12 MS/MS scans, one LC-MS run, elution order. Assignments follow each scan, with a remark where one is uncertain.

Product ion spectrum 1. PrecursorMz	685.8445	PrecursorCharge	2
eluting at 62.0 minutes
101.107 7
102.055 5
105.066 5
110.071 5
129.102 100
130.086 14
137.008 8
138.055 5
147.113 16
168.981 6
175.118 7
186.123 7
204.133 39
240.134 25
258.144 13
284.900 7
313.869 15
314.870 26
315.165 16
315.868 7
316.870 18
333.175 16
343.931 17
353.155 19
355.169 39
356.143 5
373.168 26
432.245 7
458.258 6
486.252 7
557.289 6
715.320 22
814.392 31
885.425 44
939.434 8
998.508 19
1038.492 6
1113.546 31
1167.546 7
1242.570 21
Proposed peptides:
- KEDIAVN(-17.03)GEVEGK, moderate
Identified fragments:
ion	m/z
a1	101.107
imm(E)	102.055
y1-H2O	129.102
y1-NH3	130.086
y1	147.113
y2-H2O	186.123
y2	204.133
b2-H2O	240.134
b2	258.144
y3-H2O	315.165
y3	333.175
b3-NH3	356.143
b3	373.168
y4	432.245
a4	458.258
b4	486.252
b5	557.289
y7	715.320
y8	814.392
y9	885.425
b9	939.434
y10	998.508
b10	1038.492
y11	1113.546
b11	1167.546
y12	1242.570

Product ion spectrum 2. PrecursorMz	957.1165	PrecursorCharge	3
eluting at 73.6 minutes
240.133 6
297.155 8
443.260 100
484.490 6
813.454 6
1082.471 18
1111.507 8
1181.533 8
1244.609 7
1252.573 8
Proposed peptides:
- TVEIHEEN(+0.98)EVASGTQSGGTEAEAVPAQK, low
Identified fragments:
ion	m/z
int PAQ	297.155
y4	443.260
y8	813.454
b9	1082.471
b10	1181.533
y13	1244.609
b11	1252.573

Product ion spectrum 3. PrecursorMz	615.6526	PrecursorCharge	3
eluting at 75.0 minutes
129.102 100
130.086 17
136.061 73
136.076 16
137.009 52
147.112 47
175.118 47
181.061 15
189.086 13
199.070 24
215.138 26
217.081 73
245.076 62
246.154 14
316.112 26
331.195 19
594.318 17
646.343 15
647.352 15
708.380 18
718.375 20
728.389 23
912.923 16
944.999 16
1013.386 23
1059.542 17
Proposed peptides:
- DEALDIKNEAVKQQDK isolated at M+1, high
Identified fragments:
ion	m/z
y1-H2O	129.102
y1-NH3	130.086
y1	147.112
a2	217.081
b2	245.076
b3	316.112
y10 2+	594.318
y5	646.343
y5 13C	647.352
y12 2+	708.380
y6-NH3	728.389
y9	1059.542

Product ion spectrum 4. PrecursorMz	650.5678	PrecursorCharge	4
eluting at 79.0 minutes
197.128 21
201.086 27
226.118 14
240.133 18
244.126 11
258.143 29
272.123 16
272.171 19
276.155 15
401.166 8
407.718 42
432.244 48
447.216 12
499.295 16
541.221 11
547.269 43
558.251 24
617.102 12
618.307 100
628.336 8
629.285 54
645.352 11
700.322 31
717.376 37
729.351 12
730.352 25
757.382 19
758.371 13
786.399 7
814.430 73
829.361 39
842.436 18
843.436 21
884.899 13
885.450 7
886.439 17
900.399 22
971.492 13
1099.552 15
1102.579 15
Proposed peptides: unidentified

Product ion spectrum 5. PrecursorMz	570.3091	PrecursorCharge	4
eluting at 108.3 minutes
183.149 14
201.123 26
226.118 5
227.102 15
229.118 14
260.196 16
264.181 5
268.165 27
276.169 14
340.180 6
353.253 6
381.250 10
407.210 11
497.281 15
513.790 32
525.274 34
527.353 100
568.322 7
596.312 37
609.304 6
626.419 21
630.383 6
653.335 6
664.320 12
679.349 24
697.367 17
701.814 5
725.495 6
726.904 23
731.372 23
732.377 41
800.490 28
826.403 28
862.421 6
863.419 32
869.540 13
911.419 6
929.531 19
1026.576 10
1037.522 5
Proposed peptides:
- N(+0.98)RGPVATEPDKDQGSVVPGLLK, high
Identified fragments:
ion	m/z
int EP	227.102
y2	260.196
y5 2+	264.181
int PVA	268.165
b7-H2O 2+	340.180
int PGLL	381.250
a5	497.281
b5	525.274
y5	527.353
a6	568.322
b6	596.312
y6	626.419
b7-H2O	679.349
b7	697.367
y7	725.495
y14 2+	726.904
b8	826.403
y9	869.540

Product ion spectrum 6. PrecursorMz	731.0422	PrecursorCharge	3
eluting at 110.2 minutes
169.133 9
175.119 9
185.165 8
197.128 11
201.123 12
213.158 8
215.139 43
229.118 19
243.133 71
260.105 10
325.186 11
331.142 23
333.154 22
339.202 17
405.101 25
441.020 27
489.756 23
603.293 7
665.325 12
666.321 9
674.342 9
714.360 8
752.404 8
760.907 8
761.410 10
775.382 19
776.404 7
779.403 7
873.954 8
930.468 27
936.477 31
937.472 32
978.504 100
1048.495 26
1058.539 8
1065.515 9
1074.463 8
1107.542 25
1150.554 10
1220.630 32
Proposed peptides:
- AVC(+57.02)VLKGDSPVQGTIN(+0.98)FEQK, low
- AVC(+57.02)VLKGDSPVQGTINFEQ(+0.98)K, very low
Too few site-determining ions to place the modification firmly.
Identified fragments (best match):
ion	m/z
b3	331.142
y5	666.321
y18 3+	674.342
y6	779.403
b9	930.468
y8	937.472
y9-NH3	1048.495
y9	1065.515

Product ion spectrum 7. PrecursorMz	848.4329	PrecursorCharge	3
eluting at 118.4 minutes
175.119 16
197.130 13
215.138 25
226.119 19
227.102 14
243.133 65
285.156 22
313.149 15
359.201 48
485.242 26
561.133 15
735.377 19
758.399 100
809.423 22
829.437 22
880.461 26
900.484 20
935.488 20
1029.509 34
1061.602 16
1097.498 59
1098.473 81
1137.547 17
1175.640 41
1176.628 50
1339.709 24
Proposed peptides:
- ERAQPVQAFGSTLQEAAPSQLEGK isolated at M+1, high
Identified fragments:
ion	m/z
int PSQ	313.149
b4	485.242
y7	758.399
b7	809.423
y8	829.437
b8	880.461
y9	900.484
y10	1029.509

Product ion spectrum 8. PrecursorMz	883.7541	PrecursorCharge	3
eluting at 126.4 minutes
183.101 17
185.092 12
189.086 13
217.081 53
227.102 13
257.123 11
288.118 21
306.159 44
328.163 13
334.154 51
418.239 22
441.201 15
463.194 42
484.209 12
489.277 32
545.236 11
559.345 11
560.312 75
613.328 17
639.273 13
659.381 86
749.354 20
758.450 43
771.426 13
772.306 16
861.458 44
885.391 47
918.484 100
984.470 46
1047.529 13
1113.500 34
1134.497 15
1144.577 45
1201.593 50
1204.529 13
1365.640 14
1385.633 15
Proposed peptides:
- GAGAASSTDSLDTLSNGPEGCVVAAATAR, high
Identified fragments:
ion	m/z
int ST	189.086
int TD	217.081
int PE	227.102
b4	257.123
b5	328.163
y4	418.239
b7-H2O	484.209
y5	489.277
y6	560.312
y7	659.381
y8	758.450
y9	861.458
y10	918.484
y11	1047.529
b13	1134.497
y12	1144.577
y13	1201.593
y15-NH3	1385.633

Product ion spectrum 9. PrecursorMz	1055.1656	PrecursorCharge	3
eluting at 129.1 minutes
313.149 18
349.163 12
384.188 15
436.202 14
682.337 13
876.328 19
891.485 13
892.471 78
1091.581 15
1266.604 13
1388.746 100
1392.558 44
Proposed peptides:
- TPSTMENDSSNLDPSQAPSLAQPLVFSN(+0.98)SK, low
Identified fragments:
ion	m/z
int PSQ	313.149
int PSQA	384.188
y4	436.202
y6	682.337
b8	876.328
y8	892.471
y10	1091.581
y13	1388.746
b13	1392.558

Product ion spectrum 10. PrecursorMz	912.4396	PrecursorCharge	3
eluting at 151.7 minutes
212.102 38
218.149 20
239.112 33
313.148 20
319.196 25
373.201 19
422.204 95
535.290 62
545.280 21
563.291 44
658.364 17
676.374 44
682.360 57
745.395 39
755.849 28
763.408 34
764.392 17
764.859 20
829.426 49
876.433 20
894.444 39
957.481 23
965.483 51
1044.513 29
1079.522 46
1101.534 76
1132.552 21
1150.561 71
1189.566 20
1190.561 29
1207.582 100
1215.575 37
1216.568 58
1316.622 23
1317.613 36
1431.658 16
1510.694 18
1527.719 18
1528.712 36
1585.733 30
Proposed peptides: unknown

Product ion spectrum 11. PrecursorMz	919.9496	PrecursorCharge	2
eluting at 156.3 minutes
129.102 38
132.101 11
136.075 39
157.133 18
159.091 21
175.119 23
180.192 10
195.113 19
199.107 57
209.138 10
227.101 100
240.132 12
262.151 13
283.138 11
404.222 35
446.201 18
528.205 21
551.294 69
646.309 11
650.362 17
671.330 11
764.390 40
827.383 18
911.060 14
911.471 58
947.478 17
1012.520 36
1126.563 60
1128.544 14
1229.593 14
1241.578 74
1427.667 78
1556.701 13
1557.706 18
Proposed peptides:
- ALPEWDNTFNVFAASR isolated at M+1, very high
Identified fragments:
ion	m/z
a2	157.133
imm(W)	159.091
y1	175.119
int PE-CO	199.107
int PE	227.101
y2	262.151
y4	404.222
int PEWD	528.205
y5	551.294
y6	650.362
y14 2+	827.383
y8	911.471
y9	1012.520
y10	1126.563
y11	1241.578
y12	1427.667
y13	1556.701
y13 13C	1557.706

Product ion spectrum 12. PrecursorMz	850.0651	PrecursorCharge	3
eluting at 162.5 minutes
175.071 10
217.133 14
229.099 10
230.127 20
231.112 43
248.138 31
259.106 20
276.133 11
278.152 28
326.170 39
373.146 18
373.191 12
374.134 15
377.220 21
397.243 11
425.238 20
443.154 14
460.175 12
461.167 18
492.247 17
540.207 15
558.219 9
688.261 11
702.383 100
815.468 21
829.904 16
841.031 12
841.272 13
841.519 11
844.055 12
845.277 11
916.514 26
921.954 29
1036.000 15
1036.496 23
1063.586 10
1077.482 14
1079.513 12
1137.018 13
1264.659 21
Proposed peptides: no confident match

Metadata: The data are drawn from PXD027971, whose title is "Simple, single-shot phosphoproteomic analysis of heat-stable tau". Species in the dataset: Macaca mulatta and Rattus norvegicus. Conditions of this sample: material: dorsolateral prefrontal cortex; time: 28.6 years of age; age group: aged; extract: heat-stable fraction, total lysate (unenriched). Proteins were subjected to digestion with trypsin. Instrument | Q Exactive.